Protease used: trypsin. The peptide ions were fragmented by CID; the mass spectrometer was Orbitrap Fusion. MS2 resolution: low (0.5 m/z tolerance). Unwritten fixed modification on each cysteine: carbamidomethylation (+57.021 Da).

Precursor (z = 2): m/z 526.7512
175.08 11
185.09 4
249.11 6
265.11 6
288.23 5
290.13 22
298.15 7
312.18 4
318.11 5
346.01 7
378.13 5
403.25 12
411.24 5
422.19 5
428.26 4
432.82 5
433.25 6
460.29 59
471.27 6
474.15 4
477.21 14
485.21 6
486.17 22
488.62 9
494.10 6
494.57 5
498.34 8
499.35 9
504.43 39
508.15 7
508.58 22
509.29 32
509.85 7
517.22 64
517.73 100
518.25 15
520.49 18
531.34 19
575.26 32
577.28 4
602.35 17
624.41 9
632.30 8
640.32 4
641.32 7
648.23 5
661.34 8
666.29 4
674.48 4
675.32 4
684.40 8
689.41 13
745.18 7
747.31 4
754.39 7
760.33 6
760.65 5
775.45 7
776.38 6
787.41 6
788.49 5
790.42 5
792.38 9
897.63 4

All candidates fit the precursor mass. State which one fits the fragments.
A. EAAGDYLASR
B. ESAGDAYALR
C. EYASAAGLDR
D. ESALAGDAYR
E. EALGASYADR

C

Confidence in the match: 99%
Fragment assignments: y1 175.08, a2 265.11, y2 290.13, y3 403.25, b4-H2O 433.25, y4 460.29, parent-H2O^2+ 517.73, y5 531.34, b6-H2O 575.26, y6 602.35, b7-H2O 632.30, y7 689.41, y8 760.33